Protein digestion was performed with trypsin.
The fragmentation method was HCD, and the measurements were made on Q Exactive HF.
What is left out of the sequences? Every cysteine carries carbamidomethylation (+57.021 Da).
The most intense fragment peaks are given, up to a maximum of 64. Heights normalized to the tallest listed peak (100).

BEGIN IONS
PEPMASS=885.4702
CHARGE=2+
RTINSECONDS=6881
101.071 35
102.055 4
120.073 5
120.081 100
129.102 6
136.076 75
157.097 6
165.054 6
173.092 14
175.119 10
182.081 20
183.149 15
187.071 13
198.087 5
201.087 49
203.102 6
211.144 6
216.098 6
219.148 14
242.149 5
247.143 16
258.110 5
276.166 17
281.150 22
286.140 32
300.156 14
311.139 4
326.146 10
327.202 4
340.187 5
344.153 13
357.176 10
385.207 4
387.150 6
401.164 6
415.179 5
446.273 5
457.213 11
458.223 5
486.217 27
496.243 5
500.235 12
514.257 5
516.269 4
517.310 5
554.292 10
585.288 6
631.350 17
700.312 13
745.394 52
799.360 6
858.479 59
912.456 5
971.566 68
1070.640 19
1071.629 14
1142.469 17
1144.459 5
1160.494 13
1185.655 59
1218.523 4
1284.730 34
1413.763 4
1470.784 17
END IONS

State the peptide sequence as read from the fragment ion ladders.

The precursor, m/z 885.4702 with charge state 2+, has neutral mass 1768.926 Da.

y-ion ladder, read starting at the C-terminus, from H2O plus a proton (19.018):
y1 175.119: +156.101 = R
y2 276.166: +101.047 = T
y4 446.273: +170.107 = a gap that fits A + V, or G + L/I (order open)
y5 517.310: +71.037 = A
y6 631.350: +114.040 = N
y7 745.394: +114.044 = N
y8 858.479: +113.085 = L/I
y9 971.566: +113.087 = L/I
y10 1070.640: +99.074 = V
y11 1185.655: +115.015 = D
y12 1284.730: +99.075 = V
y13 1413.763: +129.033 = E
y14 1470.784: +57.021 = G
Beyond the last y ion, up to the whole peptide (MH+): 299.15 = a gap that fits L/I + W (order open)

The b-ion series, read from the N-terminus, with a start of 1.007 (one proton):
b2 201.087: +200.080 = a gap that fits A + E (order open)
b3 300.156: +99.069 = V
b4 357.176: +57.020 = G
b5 486.217: +129.041 = E
b6 585.288: +99.071 = V
b7 700.312: +115.024 = D
b9 912.456: +212.144 = a gap that fits L/I + V (order open)

Sequence with mass gaps: [200.080]VGEVDVLLNNA[170.107]TR. Each L may be isoleucine.

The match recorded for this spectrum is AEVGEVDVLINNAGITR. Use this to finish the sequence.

The gap of 200.080 is AE, calculated 200.080.
The gap of 170.107 is GI, calculated 170.106.
Total: 1768.932 Da calculated, 1768.926 Da from the precursor.

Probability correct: 0.99
Assigned peaks:
102.06 → imm E
129.10 → internal-VG-28
157.10 → internal-VG
173.09 → a2
175.12 → y1
187.07 → internal-GE
201.09 → b2
242.15 → internal-AGI
276.17 → y2
286.14 → internal-EVG
300.16 → b3
357.18 → b4
385.21 → internal-VGEV
401.16 → internal-GEVD
415.18 → internal-EVGE
446.27 → y4
458.22 → a5
486.22 → b5
517.31 → y5
585.29 → b6
631.35 → y6
700.31 → b7
745.39 → y7
858.48 → y8
912.46 → b9
971.57 → y9
1070.64 → y10
1185.66 → y11
1284.73 → y12
1413.76 → y13
1470.78 → y14